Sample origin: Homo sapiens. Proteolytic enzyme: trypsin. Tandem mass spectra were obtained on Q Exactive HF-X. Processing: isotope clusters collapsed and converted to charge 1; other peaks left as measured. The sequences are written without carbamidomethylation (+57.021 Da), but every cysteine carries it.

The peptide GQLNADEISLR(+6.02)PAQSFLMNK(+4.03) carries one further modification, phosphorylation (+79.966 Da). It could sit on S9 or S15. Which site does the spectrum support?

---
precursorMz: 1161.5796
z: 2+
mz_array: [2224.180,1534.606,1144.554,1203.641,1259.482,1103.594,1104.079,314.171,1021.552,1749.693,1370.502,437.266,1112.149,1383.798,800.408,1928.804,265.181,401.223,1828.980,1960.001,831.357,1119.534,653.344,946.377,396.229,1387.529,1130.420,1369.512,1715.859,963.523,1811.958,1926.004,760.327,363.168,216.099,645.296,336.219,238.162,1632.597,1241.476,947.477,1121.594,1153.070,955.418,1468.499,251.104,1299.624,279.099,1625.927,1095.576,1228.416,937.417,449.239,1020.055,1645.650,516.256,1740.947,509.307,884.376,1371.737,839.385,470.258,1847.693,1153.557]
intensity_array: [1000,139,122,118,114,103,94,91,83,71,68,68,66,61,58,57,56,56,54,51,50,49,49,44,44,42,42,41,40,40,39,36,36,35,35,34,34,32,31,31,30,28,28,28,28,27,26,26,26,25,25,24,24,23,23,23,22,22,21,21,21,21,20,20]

With the modification on S15 there is a fit to y9+ at 1119.534, b11+ at 1203.641 and b13+ at 1371.737; with it on S9 there is not. The peptide is GQLNADEISLR(+6.02)PAQS(+79.97)FLMNK(+4.03); the site is S15.

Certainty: 0.99
Annotated peaks: y2+ 265.18 | y3+ 396.23 | y4+ 509.31 | y17-H3PO4++ 963.52 | y18-H3PO4++ 1020.06 | y9-H3PO4+ 1021.55 | y9+ 1119.53 | precursor-NH3++ 1153.07 | b11+ 1203.64 | b13+ 1371.74 | y12-H3PO4+ 1383.80 | y14-H3PO4+ 1625.93 | b16-H3PO4+ 1715.86 | y15-H3PO4+ 1740.95 | y16-H3PO4+ 1811.96 | b17-H3PO4+ 1828.98 | y17-H3PO4+ 1926.00 | b18-H3PO4+ 1960.00